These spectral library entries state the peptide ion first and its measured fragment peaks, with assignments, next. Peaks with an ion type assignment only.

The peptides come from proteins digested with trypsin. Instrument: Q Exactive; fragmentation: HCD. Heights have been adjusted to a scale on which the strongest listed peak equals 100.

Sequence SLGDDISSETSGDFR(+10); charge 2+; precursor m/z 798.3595
173.129 : 100 a2+; 201.124 : 41 b2+; 258.145 : 5 b3+; 288.083 : 18 int GDD; 332.196 : 62 y2+;
373.173 : 6 b4+; 401.169 : 9 int LGDD; 470.189 : 18 b5-H2O+; 488.198 : 21 b5+; 591.278 : 7 y5+;
692.331 : 8 y6+; 908.403 : 29 y8+; 995.433 : 84 y9+; 1108.502 : 17 y10+; 1223.535 : 14 y11+
Confidence: 0.99

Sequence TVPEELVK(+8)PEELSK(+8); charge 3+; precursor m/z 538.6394
102.056 : 4 E immonium; 137.117 : 33 y1-H2O+; 155.128 : 16 y1+; 173.129 : 100 a2+; 183.113 : 2 b2-H2O+;
201.124 : 15 b2+; 224.149 : 2 y2-H2O+; 242.160 : 11 y2+; 355.243 : 3 y3+; 355.694 : 4 y6++;
356.146 : 22 int PEE; 372.177 : 2 int EEL; 469.231 : 16 int PEEL; 471.932 : 10 y12+++; 484.288 : 3 y4+;
568.302 : 4 int PEELV; 585.341 : 2 y10-H2O++; 594.347 : 3 y10++; 594.847 : 4 y10++ iso1; 613.330 : 1 y5+;
649.859 : 2 y11-H2O++; 658.872 : 4 y11++; 692.364 : 3 y6-H2O+; 704.404 : 2 int PEELVK(+8); 707.396 : 16 y12++;
707.896 : 18 y12++ iso1; 710.382 : 19 y6+; 828.482 : 2 y7-H2O+; 846.493 : 10 y7+; 945.563 : 6 y8+;
1058.637 : 2 y9+; 1316.716 : 2 y11+
Confidence: 0.99